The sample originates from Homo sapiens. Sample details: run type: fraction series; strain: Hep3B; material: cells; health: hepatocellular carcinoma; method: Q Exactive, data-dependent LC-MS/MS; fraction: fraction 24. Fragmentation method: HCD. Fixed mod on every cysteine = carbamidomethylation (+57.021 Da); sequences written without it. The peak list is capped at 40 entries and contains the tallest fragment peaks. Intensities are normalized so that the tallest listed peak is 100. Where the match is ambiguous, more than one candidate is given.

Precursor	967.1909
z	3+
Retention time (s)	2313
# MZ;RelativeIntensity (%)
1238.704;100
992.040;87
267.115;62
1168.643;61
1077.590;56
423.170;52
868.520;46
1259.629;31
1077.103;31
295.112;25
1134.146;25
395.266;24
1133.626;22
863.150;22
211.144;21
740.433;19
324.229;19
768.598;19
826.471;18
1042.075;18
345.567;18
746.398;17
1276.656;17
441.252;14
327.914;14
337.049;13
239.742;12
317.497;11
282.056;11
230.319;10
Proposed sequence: MYQPLLAVGTSNGSVLVYHLTSGLLHK with an M+1 precursor
Chance of being right: 90%
Mods: none | Elemental formula: C132H212N34O37S | Calculated monoisotopic mass: 2897.5473 Da | Bond coverage: 8 of 26 | Protein match: WD repeat-containing protein 11 (WDR11, Q9BZH6)
Peak identities: 868.52 [y8] | 1168.64 [y10] | 740.43 [y13²⁺] | 992.04 [y19²⁺] | 1077.10 [y21²⁺] | 1133.63 [y22²⁺] | 1238.70 [y24²⁺] | 295.11 [b2] | 423.17 [b3] | 746.40 [b6] | 267.12 [a2] | 211.14 [int. PL] | 324.23 [int. PLL] | 395.27 [int. PLLA]